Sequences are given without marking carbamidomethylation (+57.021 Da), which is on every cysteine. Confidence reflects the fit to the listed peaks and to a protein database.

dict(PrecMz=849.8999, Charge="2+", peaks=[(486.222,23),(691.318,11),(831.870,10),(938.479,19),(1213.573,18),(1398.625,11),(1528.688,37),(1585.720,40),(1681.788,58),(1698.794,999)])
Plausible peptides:
1. LGEGEGSMTK[+86.0368]EEFAK [35%]
Marked peaks:
486.222 b5
691.318 y12-H2O^2
938.479 y7
1213.573 y10
1528.688 y13
1585.720 y14
1698.794 precursor

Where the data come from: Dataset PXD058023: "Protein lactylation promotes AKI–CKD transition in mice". The sample comes from Mus musculus. Sample details: material: kidney. Proteolysis was carried out with trypsin. Acquisition instrument: timsTOF Pro. The software merged each recognised isotope cluster into one peak at charge 1.